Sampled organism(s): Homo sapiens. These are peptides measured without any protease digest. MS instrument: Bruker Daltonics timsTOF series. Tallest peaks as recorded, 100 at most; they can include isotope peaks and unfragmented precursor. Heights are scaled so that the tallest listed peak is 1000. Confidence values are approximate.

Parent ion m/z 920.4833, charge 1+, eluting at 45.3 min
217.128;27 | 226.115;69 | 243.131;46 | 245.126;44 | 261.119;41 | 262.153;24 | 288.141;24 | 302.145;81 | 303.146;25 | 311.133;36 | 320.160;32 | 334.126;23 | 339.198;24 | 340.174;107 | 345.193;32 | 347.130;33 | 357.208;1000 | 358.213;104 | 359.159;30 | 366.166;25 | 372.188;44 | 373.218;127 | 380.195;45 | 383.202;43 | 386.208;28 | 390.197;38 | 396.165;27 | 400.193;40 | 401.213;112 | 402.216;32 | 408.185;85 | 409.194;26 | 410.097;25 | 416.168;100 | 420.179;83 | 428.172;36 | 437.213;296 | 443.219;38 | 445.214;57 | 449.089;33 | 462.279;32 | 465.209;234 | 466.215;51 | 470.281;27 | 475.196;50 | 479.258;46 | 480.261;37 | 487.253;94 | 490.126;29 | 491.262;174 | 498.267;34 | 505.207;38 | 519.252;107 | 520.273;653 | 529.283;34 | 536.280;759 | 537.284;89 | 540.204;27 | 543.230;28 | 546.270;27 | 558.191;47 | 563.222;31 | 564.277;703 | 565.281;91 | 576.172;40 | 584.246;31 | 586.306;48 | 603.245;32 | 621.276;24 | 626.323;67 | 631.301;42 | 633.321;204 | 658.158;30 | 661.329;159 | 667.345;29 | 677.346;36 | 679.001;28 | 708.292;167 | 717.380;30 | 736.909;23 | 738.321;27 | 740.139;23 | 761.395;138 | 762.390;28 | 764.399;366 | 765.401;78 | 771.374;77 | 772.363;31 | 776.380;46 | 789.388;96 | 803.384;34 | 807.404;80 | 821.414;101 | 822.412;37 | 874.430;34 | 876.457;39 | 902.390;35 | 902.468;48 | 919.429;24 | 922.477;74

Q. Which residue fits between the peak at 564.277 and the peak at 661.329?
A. Observed difference: 97.052. Matching residue: proline (P). Residue mass: 97.053.

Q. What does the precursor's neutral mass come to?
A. 919.476 Da [(m/z − 1.00728) × 1].

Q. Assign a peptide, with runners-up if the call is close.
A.
1. VGPFYPQL: 99%

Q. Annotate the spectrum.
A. 302.145: internal-GPF, 303.146: internal-GPF M+1, 339.198: y3-H2O+, 357.208: y3+, 358.213: y3+ M+1, 373.218: a4+, 383.202: b4-H2O+, 401.213: b4+, 402.216: b4+ M+1, 408.185: internal-PFY, 409.194: internal-PFY M+1, 465.209: internal-GPFY, 466.215: internal-GPFY M+1, 520.273: y4+, 536.280: a5+, 537.284: a5+ M+1, 546.270: b5-H2O+, 564.277: b5+, 565.281: b5+ M+1, 661.329: b6+, 667.345: y5+, 761.395: a7+, 762.390: a7+ M+1, 764.399: y6+, 765.401: y6+ M+1, 771.374: b7-H2O+, 772.363: b7-NH3+, 789.388: b7+, 821.414: y7+, 822.412: y7+ M+1, 902.468: precursor-H2O+

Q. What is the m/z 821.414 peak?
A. The peak at m/z 821.414 is y7+: the last 7 residues (GPFYPQL), charge 1+.